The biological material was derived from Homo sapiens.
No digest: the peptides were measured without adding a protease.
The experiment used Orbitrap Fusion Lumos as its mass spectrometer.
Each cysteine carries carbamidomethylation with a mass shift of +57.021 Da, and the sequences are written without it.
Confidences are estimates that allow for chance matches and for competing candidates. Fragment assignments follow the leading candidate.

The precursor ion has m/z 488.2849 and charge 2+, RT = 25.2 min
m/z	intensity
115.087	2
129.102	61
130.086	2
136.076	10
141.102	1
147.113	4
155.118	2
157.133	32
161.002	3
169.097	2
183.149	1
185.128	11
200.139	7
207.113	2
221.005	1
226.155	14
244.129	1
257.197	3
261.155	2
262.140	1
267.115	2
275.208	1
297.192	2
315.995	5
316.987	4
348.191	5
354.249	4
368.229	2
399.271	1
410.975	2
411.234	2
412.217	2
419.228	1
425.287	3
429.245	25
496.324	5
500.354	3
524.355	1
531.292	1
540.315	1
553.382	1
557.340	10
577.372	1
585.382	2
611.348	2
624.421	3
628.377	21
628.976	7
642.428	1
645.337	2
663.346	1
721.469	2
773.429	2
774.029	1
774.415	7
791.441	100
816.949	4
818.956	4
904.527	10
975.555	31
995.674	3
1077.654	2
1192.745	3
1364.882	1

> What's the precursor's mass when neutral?
974.555 Da; that is (m/z − 1.00728) times 2.

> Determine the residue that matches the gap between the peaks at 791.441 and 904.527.
The two peaks differ by 113.086; this matches leucine or isoleucine (L/I), residue mass 113.084.

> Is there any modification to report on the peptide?
The answer is no.

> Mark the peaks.
y1 +K: 147.11
y2 +N: 261.16
y4 +PA: 429.25
y5 +K: 557.34
y6 +A: 628.38
y7 +Y: 791.44
y8 +I: 904.53
b2 +AI: 185.13
b3 +Y: 348.19
b4 +A: 419.23
y1-H2O: 129.10
y1-NH3: 130.09
y2-NH3: 244.13
y4-H2O: 411.23
y4-NH3: 412.22
y5-NH3: 540.32
y6-NH3: 611.35
y7-NH3: 774.42
a2: 157.13
precursor: 975.56
internal PA-CO: 141.10
internal PA: 169.10
internal AK: 200.14
internal KP: 226.16
internal AKP: 297.19
internal AKPA: 368.23
imm. Y: 136.08

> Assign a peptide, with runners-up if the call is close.
AIYAKPANK (prob. 99%)

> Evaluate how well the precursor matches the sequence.
The error is +0.3 ppm, given a calculated m/z of 488.2847.

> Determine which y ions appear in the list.
y1, y2, y4, y5, y6, y7 and y8.

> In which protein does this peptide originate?
Actin-related protein 2/3 complex subunit 3 (ARPC3, O15145), residues 115 to 123.